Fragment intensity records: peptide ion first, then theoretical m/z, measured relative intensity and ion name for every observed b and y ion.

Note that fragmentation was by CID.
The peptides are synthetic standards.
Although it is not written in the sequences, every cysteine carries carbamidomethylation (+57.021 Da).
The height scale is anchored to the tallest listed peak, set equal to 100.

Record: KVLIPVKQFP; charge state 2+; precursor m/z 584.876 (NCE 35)
228.171/3 <b2+>
263.139/9 <y2+>
276.199/2 <b5++>
341.255/6 <b3+>
358.211/3 <y6++>
389.781/2 <b7++>
391.198/3 <y3+>
454.339/81 <b4+>
471.295/7 <y8++>
519.293/20 <y4+>
527.345/100 <b9++>
551.392/6 <b5+>
618.361/2 <y5+>
650.460/10 <b6+>
715.414/87 <y6+>
778.555/8 <b7+>
828.498/14 <y7+>
906.614/10 <b8+>
941.582/15 <y8+>
1040.650/13 <y9+>
1053.682/25 <b9+>

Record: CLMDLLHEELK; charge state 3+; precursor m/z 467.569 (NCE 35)
147.113/7 <y1+>
195.123/1 <y3++>
260.197/84 <y2+>
274.122/44 <b2+>
328.174/47 <y5++>
384.716/18 <y6++>
389.239/7 <y3+>
405.162/16 <b3+>
498.772/100 <y8++>
506.733/12 <b8++>
518.282/27 <y4+>
520.189/25 <b4+>
564.292/5 <y9++>
571.254/98 <b9++>
620.834/30 <y10++>
627.797/14 <b10++>
633.273/13 <b5+>
655.341/51 <y5+>
746.358/6 <b6+>
768.425/12 <y6+>
881.509/5 <y7+>
883.416/1 <b7+>
996.536/5 <y8+>
1012.459/1 <b8+>
1127.577/1 <y9+>
1141.502/3 <b9+>

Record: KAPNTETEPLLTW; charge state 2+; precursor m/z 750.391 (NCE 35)
297.192/1 <b3+>
306.145/44 <y2+>
321.166/1 <b6++>
411.235/1 <b4+>
419.229/6 <y3+>
436.211/1 <b8++>
484.738/1 <b9++>
512.283/2 <b5+>
532.313/1 <y4+>
541.280/1 <b10++>
597.822/7 <b11++>
629.366/47 <y5+>
641.325/12 <b6+>
648.346/92 <b12++>
758.408/1 <y6+>
859.456/5 <y7+>
871.416/58 <b8+>
968.468/1 <b9+>
988.499/2 <y8+>
1081.552/25 <b10+>
1089.546/1 <y9+>
1194.636/100 <b11+>
1203.589/1 <y10+>
1295.684/18 <b12+>
1300.642/7 <y11+>
1371.679/1 <y12+>

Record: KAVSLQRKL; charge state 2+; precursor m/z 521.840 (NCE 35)
200.139/6 <b2+>
250.166/1 <b5++>
260.197/5 <y2+>
299.208/8 <b3+>
314.195/1 <b6++>
329.224/2 <y5++>
372.740/9 <y6++>
386.240/4 <b4+>
392.245/4 <b7++>
416.298/10 <y3+>
422.274/34 <y7++>
456.293/100 <b8++>
457.793/61 <y8++>
499.324/12 <b5+>
544.357/23 <y4+>
627.382/3 <b6+>
657.441/15 <y5+>
744.473/55 <y6+>
783.484/16 <b7+>
843.541/38 <y7+>
911.578/1 <b8+>
914.578/34 <y8+>

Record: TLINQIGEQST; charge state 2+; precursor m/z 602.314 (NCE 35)
207.098/6 <y2+>
215.139/13 <b2+>
328.223/21 <b3+>
335.156/12 <y3+>
442.266/14 <b4+>
464.199/5 <y4+>
521.220/71 <y5+>
570.325/50 <b5+>
634.304/47 <y6+>
683.409/100 <b6+>
740.430/7 <b7+>
762.363/14 <y7+>
869.473/21 <b8+>
876.406/61 <y8+>
989.490/2 <y9+>
997.531/32 <b9+>
1084.563/14 <b10+>
1102.574/1 <y10+>

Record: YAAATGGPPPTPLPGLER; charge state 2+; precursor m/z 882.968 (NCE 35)
304.162/2 <y2+>
306.145/2 <b3+>
377.182/1 <b4+>
417.246/1 <y3+>
474.267/2 <y4+>
478.230/3 <b5+>
490.282/1 <y9++>
535.251/4 <b6+>
538.809/7 <y10++>
571.320/74 <y5+>
587.335/38 <y11++>
592.273/14 <b7+>
615.846/3 <y12++>
644.356/3 <y13++>
684.404/2 <y6+>
689.325/4 <b8+>
694.880/13 <y14++>
730.399/12 <y15++>
765.917/15 <y16++>
781.457/40 <y7+>
786.378/2 <b9+>
801.436/2 <y17++>
979.557/12 <y9+>
984.479/16 <b11+>
1076.610/29 <y10+>
1081.531/1 <b12+>
1173.663/100 <y11+>
1194.615/45 <b13+>
1230.684/27 <y12+>
1287.706/35 <y13+>
1291.668/1 <b14+>
1348.690/1 <b15+>
1388.753/11 <y14+>
1459.790/1 <y15+>
1461.774/4 <b16+>
1530.828/1 <y16+>
1590.816/5 <b17+>
1601.865/1 <y17+>

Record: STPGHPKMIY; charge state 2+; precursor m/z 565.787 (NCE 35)
182.081/4 <y1+>
189.087/2 <b2+>
286.140/1 <b3+>
295.165/4 <y2+>
343.161/1 <b4+>
394.710/4 <y6++>
418.708/1 <b8++>
423.221/1 <y7++>
426.206/2 <y3+>
471.747/100 <y8++>
475.250/20 <b9++>
480.220/4 <b5+>
522.271/1 <y9++>
577.273/1 <b6+>
651.353/12 <y5+>
705.368/2 <b7+>
788.412/1 <y6+>
836.408/1 <b8+>
845.434/1 <y7+>
942.487/9 <y8+>
949.492/5 <b9+>

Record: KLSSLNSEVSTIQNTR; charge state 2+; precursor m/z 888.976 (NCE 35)
276.167/2 <y2+>
329.218/4 <b3+>
390.210/9 <y3+>
416.250/1 <b4+>
430.230/1 <b8++>
518.268/36 <y4+>
523.280/1 <b10++>
524.275/1 <y9++>
529.334/13 <b5+>
630.346/2 <b12++>
631.352/22 <y5+>
643.377/11 <b6+>
681.355/4 <y12++>
694.375/2 <b13++>
730.409/7 <b7+>
732.400/31 <y6+>
751.396/3 <b14++>
768.387/3 <y14++>
801.920/6 <b15++>
819.432/100 <y7+>
859.452/25 <b8+>
918.500/63 <y8+>
958.520/42 <b9+>
1045.552/10 <b10+>
1047.543/30 <y9+>
1134.575/59 <y10+>
1146.600/8 <b11+>
1248.618/75 <y11+>
1259.684/21 <b12+>
1361.702/16 <y12+>
1387.743/9 <b13+>
1448.734/20 <y13+>
1501.786/4 <b14+>
1535.766/34 <y14+>
1602.833/3 <b15+>
1648.850/8 <y15+>